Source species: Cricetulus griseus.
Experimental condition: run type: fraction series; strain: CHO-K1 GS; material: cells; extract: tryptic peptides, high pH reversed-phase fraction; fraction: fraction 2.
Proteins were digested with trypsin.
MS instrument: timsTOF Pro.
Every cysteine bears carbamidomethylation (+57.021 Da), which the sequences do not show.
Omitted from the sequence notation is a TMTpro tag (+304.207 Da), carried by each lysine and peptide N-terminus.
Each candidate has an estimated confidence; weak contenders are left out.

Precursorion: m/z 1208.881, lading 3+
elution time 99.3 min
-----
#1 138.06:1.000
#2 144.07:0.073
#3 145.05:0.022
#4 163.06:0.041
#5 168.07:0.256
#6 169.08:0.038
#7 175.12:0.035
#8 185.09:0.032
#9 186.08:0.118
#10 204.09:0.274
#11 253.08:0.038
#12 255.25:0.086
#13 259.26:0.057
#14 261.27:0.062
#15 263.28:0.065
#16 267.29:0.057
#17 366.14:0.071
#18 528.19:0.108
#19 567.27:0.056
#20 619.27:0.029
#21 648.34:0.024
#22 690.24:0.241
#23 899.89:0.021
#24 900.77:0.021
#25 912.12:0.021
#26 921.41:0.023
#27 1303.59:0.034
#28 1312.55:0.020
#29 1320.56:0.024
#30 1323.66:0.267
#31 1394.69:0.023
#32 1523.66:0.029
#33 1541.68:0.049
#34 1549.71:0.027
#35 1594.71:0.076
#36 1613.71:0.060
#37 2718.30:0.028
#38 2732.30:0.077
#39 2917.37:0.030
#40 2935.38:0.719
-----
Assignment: M(+15.99)DPPCTN(+892.32)TTAPSTYLNNPYVR - very likely, 90%
Modifications: oxidation on M1 and an N-glycan of composition HexNAc2Hex3 on N7; Molecular formula: C145[13C]7H239N31[15N]2O64S2; Monoisotopic mass: 3623.6079 Da; Bond coverage: 6 of 20; Observed mass: 3623.621 Da; Order not fixed by the main ion series: M1-D2, P3-C5, T6-T9, P11-N16, N17-V20
Interpreted peaks:
ion	m/z
HexNAc fragment	138.06
Y1	2935.38
HexNAc	204.09
y11	1323.66
HexNAc-2H2O	168.07
HexNAc-H2O	186.08
Hex2HexNAc	528.19
Y0	2732.30
HexNAc fragment	144.07
HexHexNAc	366.14
b2	567.27
y1	175.12
y5	648.34
y12	1394.69
b5	921.41